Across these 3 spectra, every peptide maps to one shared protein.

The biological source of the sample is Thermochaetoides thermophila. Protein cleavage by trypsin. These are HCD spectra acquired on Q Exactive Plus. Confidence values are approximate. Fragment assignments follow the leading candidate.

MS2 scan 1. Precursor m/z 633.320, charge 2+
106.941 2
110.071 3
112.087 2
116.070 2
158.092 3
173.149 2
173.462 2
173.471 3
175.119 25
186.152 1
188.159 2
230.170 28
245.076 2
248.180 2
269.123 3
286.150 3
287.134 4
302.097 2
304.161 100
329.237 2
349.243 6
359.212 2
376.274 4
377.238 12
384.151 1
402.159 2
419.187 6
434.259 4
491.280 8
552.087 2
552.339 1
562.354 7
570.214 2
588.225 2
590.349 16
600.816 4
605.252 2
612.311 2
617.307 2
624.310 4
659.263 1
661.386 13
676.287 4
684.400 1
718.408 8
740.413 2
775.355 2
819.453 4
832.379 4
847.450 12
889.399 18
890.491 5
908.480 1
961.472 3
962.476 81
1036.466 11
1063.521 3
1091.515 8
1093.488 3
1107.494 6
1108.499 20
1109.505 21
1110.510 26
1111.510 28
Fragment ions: R-NH3 immonium = 112.087, y1-NH3 = 158.092, y1 = 175.119, tag ion = 230.170, int. ED = 245.076, y2-H2O = 286.150, y2-NH3 = 287.134, int. GED = 302.097, y2 = 304.161, a1 = 349.243, b1 = 377.238, y3-NH3 = 402.159, y3 = 419.187, b2 = 434.259, b3 = 491.280, a4 = 562.354, y5-NH3 = 588.225, b4 = 590.349, y5 = 605.252, p-H2O^2+ = 624.310, y6-NH3 = 659.263, b5 = 661.386, y6 = 676.287, b6 = 718.408, y7 = 775.355, a7 = 819.453, y8 = 832.379, b7 = 847.450, y9 = 889.399, b8 = 962.476, a9 = 1063.521, b9 = 1091.515
Putative peptide: [TMT6plex]-FGGVAGEDER (confidence 0.99)

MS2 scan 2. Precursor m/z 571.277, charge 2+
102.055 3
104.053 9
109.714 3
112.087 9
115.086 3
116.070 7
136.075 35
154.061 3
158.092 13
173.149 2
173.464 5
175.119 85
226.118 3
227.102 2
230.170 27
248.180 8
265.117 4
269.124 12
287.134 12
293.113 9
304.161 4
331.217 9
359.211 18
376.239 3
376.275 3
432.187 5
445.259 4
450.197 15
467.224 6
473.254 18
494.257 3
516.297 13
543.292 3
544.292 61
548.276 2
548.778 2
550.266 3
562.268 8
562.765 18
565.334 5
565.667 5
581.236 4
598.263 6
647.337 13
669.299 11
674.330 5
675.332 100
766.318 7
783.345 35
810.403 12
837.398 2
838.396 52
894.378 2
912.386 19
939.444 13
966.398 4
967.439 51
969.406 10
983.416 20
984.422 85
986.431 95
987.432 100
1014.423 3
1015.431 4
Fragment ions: E immonium = 102.055, M immonium = 104.053, R-NH3 immonium = 112.087, Y immonium = 136.075, y1-NH3 = 158.092, y1 = 175.119, tag ion = 230.170, int. YE-CO = 265.117, y2-NH3 = 287.134, int. YE = 293.113, y2 = 304.161, a1 = 331.217, b1 = 359.211, a2 = 445.259, y3-NH3 = 450.197, y3 = 467.224, b2 = 473.254, a3 = 516.297, b3 = 544.292, p-H2O^2+ = 562.268, p-NH3^2+ = 562.765, y4-NH3 = 581.236, y4 = 598.263, a4 = 647.337, y5 = 669.299, b4 = 675.332, y6-NH3 = 766.318, y6 = 783.345, a5 = 810.403, b5 = 838.396, a6 = 939.444, b6 = 967.439
Putative peptide: [TMT6plex]-ENAMYER (confidence 0.99)

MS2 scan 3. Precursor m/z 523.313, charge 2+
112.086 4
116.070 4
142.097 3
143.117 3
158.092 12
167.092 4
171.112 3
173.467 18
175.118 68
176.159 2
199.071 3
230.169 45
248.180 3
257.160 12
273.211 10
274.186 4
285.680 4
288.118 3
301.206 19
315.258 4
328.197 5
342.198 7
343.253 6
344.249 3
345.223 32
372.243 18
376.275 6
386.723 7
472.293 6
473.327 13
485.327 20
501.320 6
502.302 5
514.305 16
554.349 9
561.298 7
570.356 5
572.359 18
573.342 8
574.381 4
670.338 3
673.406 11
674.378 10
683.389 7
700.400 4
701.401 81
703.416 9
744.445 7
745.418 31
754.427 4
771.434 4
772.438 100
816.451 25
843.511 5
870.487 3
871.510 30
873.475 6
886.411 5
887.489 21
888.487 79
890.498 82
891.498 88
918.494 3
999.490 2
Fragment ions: R-NH3 immonium = 112.086, int. AV-CO = 143.117, y1-NH3 = 158.092, int. AV = 171.112, y1 = 175.118, tag ion = 230.169, y2-NH3 = 257.160, a1 = 273.211, y2 = 274.186, int. SEA = 288.118, b1 = 301.206, y3-NH3 = 328.197, a2 = 344.249, y3 = 345.223, b2 = 372.243, b3 = 485.327, p-H2O^2+ = 514.305, b4-H2O = 554.349, y5 = 561.298, b4 = 572.359, a5 = 673.406, y6 = 674.378, b5-H2O = 683.389, b5 = 701.401, a6 = 744.445, y7 = 745.418, b6-H2O = 754.427, b6 = 772.438, a7 = 843.511, b7 = 871.510
Putative peptide: [TMT6plex]-AALSEAVR (confidence 0.99)

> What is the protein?
Uncharacterized protein (CTHT_0018780, G0S2X0, Chaetomium thermophilum).

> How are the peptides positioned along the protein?
FGGVAGEDER (112-121), AALSEAVR (290-297), ENAMYER (325-331).

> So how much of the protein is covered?
Coverage by residue: 25 of 485 (5%).